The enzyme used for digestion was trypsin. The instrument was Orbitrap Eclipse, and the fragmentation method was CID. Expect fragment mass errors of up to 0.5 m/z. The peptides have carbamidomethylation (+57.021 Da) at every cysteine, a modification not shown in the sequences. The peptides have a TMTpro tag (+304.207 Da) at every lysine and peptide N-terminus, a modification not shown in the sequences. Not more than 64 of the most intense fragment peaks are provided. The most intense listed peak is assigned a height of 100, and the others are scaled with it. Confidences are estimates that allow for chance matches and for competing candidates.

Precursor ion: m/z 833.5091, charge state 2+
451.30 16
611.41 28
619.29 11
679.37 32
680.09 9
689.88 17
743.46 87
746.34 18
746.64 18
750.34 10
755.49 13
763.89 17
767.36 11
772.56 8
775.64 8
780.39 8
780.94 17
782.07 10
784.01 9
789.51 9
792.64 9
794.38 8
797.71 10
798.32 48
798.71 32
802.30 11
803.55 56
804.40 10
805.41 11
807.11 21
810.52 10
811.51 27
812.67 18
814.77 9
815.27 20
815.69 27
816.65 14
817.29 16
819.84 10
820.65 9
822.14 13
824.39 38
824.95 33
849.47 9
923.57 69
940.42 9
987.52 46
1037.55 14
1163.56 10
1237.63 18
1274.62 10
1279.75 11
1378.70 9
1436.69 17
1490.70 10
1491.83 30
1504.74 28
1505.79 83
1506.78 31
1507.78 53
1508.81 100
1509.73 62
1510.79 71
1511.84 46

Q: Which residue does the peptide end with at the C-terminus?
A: Residue: arginine (R).

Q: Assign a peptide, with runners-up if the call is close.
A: AKDLNEVIR
Reliability: 0.85

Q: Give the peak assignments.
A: 743.46 -> y6 | 923.57 -> b3 | 824.39 -> prec-H2O++ | 1491.83 -> b8 | 746.64 -> b8++ | 1279.75 -> b6 | 1378.70 -> b7 | 780.39 -> a2

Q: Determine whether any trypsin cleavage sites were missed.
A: Uncut after K2; total 1.

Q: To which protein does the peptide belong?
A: Coproheme decarboxylase (chdC, A0A291QIC1), residues 16 to 24.

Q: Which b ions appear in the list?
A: b3, b6, b7 and b8.

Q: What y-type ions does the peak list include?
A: y6.